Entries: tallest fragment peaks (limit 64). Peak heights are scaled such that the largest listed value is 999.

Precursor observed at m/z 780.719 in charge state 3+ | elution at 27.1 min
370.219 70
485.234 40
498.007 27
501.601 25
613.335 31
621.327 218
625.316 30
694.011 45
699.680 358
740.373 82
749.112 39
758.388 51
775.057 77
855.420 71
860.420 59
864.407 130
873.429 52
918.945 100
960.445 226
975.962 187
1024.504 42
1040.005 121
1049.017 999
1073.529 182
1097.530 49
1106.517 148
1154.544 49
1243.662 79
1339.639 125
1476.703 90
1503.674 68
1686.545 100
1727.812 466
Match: KDPGSKPEEEGLLSDHPYVDK [99%]
Intensity explained: 75%
Cleavages seen: 11 of 20
Precursor neutral mass: 2339.135 Da
Fragment annotation: 621.33 is y5+ | 758.39 is y6+ | 960.45 is y8+ | 1073.53 is y9+ | 1727.81 is y15+ | 864.41 is y15++ | 1049.02 is y19++ | 699.68 is y19+++ | 1106.52 is y20++ | 485.23 is b5+ | 613.34 is b6+ | 1097.53 is b10+ | 1154.54 is b11+ | 860.42 is b16++ | 1040.01 is b19++ | 740.37 is y6-H2O+ | 855.42 is y15-H2O++ | 625.32 is b12-H2O++

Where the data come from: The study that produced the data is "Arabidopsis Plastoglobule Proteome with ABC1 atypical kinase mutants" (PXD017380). Taxon: Arabidopsis thaliana. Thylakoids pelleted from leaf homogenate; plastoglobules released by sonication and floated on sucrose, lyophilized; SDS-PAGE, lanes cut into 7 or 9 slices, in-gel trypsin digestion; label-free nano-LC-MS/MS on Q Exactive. The sample: strain: Col-0; time: 2.5 weeks growth; medium: soil, 16 hour photoperiod. Cleavage enzyme: trypsin. Instrument of acquisition: Q Exactive.